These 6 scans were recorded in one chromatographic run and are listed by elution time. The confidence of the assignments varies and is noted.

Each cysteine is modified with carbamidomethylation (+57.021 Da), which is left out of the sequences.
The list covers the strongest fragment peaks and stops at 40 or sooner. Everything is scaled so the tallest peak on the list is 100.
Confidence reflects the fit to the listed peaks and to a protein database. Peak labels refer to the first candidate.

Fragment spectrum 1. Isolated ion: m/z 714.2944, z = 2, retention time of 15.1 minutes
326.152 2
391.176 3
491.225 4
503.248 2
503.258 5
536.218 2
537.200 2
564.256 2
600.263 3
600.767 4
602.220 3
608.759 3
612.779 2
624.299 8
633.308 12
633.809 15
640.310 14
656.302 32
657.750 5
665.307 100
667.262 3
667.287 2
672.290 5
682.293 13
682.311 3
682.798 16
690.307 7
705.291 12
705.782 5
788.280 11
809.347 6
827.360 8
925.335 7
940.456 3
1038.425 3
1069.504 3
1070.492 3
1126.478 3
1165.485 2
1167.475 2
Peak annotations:
ion	m/z
y6	602.220
y8 +GE	788.280
y9 +H	925.335
y10 +L	1038.425
y11 +E	1167.475
y12^2+ +M(+15.99)	657.750
b4	503.258
b5 +H	640.310
y8-H3PO4	690.307
y9-H3PO4	827.360
y10-H3PO4	940.456
y11-H3PO4	1069.504
y12-H3PO4^2+	608.759
b11-H3PO4	1126.478
precursor-H3PO4^2+	665.307
precursor-CH4SO^2+	682.293
precursor-H2O^2+	705.291
precursor-NH3^2+	705.782
precursor-CH4SO^2+ isotope	682.798
Proposed sequence: LM(+15.99)ELHGEGSSS(+79.97)GK
Confidence in the match: possible, 40%
Other candidates: LM(+15.99)ELHGEGSS(+79.97)SGK (unlikely, 35%); LM(+15.99)ELHGEGS(+79.97)SSGK (unlikely, 25%)
The doubt is over which residue is modified.
Taxon: Homo sapiens

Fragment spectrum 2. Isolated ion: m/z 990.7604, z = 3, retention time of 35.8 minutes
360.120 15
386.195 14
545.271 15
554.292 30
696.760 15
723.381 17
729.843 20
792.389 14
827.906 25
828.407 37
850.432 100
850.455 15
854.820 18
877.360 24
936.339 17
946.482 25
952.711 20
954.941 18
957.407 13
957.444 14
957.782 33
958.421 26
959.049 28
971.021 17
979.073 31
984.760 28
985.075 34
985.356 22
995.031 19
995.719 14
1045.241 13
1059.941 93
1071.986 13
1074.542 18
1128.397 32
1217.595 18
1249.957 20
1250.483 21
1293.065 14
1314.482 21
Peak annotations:
ion	m/z
y8	946.482
y9 +Q	1074.542
y17^2+	954.941
y19^2+ +FS	1071.986
b15^2+	854.820
b22^2+	1249.957
precursor-H2O^3+	984.760
precursor-NH3^3+	985.075
Proposed sequence: RSSS(+79.97)NESFSSNQSTESTQDEETLALR
Confidence in the match: unlikely, 15%
Other candidates: RSSSNES(+79.97)FSSNQSTESTQDEETLALR (unlikely, 15%); RSS(+79.97)SNESFSSNQSTESTQDEETLALR (unlikely, 15%); RS(+79.97)SSNESFSSNQSTESTQDEETLALR (unlikely, 15%)
The doubt is over which residue is modified.

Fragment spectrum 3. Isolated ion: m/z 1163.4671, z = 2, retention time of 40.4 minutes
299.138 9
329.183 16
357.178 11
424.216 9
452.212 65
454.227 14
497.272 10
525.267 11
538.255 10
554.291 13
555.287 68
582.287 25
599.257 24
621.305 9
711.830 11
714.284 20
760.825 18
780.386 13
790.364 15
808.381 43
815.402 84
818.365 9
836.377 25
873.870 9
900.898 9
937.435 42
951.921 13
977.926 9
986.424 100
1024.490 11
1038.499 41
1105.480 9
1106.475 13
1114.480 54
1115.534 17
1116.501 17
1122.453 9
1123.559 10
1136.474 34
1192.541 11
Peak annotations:
ion	m/z
y4	599.257
y5 +D	714.284
y8 +S(+79.97)LK	1122.453
y8-H3PO4	1024.490
y9-H3PO4	1123.559
y16-H3PO4^2+	900.898
a2	299.138
precursor-H3PO4^2+	1114.480
Proposed sequence: YYTSASGDEMVS(+79.97)LKDYCTR
Confidence in the match: probable, 90%
Mods: phosphorylation on S12
Elemental formula: C95H145N24O38PS2
Mass error: -5.8 ppm
Backbone bonds with an ion: 3 of 18
Taxon: Homo sapiens

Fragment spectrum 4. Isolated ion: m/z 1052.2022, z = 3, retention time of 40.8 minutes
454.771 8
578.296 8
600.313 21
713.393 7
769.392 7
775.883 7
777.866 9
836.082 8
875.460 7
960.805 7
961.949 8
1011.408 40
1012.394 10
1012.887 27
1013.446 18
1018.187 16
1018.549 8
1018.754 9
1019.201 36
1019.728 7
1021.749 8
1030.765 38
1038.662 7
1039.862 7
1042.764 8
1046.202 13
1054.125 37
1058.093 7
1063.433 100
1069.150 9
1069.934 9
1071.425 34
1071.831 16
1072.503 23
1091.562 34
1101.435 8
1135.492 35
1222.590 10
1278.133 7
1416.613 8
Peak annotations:
ion	m/z
y15^2+	775.883
y25^2+	1278.133
b5	600.313
b6 +I	713.393
b11^2+	578.296
b21^2+	1091.562
y9-H3PO4	875.460
b20-H2O^2+	1018.549
precursor-H2O^3+	1046.202
Proposed sequence: VSHYIINSSGPRPPVPPSPAQPPPGVS(+79.97)PSR
Confidence in the match: possible, 45%
Other candidates: VSHYIINSSGPRPPVPPSPAQPPPGVSPS(+79.97)R (unlikely, 10%)
The doubt is over which residue is modified.

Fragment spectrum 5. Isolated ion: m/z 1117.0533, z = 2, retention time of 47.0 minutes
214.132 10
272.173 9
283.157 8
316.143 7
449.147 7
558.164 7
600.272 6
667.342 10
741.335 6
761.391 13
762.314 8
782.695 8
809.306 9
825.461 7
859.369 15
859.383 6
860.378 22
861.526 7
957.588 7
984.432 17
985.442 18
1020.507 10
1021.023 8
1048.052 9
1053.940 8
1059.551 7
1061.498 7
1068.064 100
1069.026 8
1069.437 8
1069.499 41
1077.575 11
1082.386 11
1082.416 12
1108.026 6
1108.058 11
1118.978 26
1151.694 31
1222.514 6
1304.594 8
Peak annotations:
ion	m/z
y9	957.588
y11 +PP	1151.694
b2 +RG	214.132
b10	1082.416
b10-H3PO4	984.432
precursor-H3PO4^2+	1068.064
precursor-H2O^2+	1108.058
b10-H3PO4 isotope	985.442
Proposed sequence: RGS(+79.97)LGEEGSEPPPPPPLPLAR
Confidence in the match: possible, 50%
Other candidates: RGSLGEEGS(+79.97)EPPPPPPLPLAR (unlikely, 10%)
The doubt is over which residue is modified.

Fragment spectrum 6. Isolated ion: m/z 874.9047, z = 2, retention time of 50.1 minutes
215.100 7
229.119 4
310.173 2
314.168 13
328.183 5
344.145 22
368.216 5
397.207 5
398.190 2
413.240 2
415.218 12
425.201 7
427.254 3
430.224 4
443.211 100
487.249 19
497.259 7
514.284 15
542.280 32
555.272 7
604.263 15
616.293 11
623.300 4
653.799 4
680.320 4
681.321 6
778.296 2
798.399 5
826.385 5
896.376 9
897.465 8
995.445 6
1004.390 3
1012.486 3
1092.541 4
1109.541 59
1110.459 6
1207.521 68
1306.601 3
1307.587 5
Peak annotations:
ion	m/z
y4	430.224
y5 +G	487.249
y6 +E	616.293
y8 +S(+79.97)L	896.376
y9 +V	995.445
y10 +D	1110.459
y11 +P	1207.521
y11^2+	604.263
y12 +V	1306.601
y12^2+	653.799
b2 +VD	215.100
b3 +V	314.168
b4 +E	443.211
b5 +V	542.280
y8-H3PO4	798.399
y9-H3PO4	897.465
y10-H3PO4	1012.486
y11-H3PO4	1109.541
y11-H3PO4^2+	555.272
b4-H2O	425.201
a4	415.218
a5	514.284
internal VE	229.119
internal VEV-H2O	310.173
internal VEV	328.183
internal DVE	344.145
internal LEGP	397.207
Proposed sequence: VDVEVPDVS(+79.97)LEGPEGK
Confidence in the match: confident, 99%
Mods: phosphorylation on S9
Elemental formula: C72H118N17O31P
Mass error: +1.8 ppm
Backbone bonds with an ion: 10 of 15
Taxon: Homo sapiens

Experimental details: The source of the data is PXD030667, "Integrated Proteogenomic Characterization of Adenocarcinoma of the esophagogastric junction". The sample derives from Homo sapiens. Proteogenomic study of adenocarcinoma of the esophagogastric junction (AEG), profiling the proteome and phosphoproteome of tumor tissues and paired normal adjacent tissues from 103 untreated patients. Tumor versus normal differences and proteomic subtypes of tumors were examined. Digestion was done with trypsin. Run on autoflex.